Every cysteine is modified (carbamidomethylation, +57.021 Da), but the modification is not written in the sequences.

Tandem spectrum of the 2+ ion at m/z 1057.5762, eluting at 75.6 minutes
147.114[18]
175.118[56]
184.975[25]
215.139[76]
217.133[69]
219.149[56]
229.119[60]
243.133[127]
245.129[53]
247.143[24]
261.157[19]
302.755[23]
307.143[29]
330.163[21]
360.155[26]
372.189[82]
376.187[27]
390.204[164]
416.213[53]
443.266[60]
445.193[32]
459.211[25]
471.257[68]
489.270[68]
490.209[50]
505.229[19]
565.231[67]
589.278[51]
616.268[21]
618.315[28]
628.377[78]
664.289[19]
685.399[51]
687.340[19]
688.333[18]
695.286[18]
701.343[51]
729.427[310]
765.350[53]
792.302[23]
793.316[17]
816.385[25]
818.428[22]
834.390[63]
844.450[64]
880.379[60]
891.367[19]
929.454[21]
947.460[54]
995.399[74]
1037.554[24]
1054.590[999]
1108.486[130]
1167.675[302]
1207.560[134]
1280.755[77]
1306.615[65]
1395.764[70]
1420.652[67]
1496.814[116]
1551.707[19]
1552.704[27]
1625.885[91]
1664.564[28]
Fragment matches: 175.118 [y1], 215.139 [a2], 219.149 [int(FV-CO)], 229.119 [int(VE)], 243.133 [b2], 247.143 [int(FV)], 261.157 [int(LF)], 330.163 [int(VET)], 372.189 [b3-H2O], 376.187 [int(FVE)], 390.204 [b3], 443.266 [y4-NH3], 445.193 [int(VETD)], 459.211 [int(ETDI)], 471.257 [b4-H2O], 489.270 [b4], 618.315 [b5], 628.377 [y6], 701.343 [b6-H2O], 729.427 [y7], 816.385 [b7-H2O], 834.390 [b7], 844.450 [y8], 929.454 [b8-H2O], 947.460 [b8], 1037.554 [y10-NH3], 1054.590 [y10], 1167.675 [y11], 1280.755 [y12], 1395.764 [y13], 1496.814 [y14], 1625.885 [y15]
Call: ELFVETDILPLDTPAATIR (prob. 99%)
PTMs: none; Chemical formula: C96H156N22O31; Monoisotopic mass: 2113.1307 Da; Share of listed intensity explained: 71%; Bond coverage: 12 of 18; Observed mass: 2113.138 Da; Order not shown by the fragments: E1-L2, P10-L11, P14-I18
Apparently also in the isolation window: GFDPFMNVVLDDTVEECK [z=2] - 147.114 [y1], 307.143 [y2], 565.231 [y4], 695.286 [b6], 995.399 [y8], 1108.486 [y9], 1306.615 [y11], 1420.652 [y12], 1551.707 [y13]

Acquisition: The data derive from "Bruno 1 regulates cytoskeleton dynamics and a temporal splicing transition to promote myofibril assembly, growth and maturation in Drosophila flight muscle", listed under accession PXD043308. Species sampled: Drosophila melanogaster. Dissected flight muscle (30 flies per sample) processed with iST kit (trypsin); peptides separated on 25 cm C18 nanoLC column, 100 min gradient; Q Exactive HF, data-dependent top-10 acquisition, label-free. Sample details: material: flight muscle. Protease: trypsin. Setup: Q Exactive HF, HCD.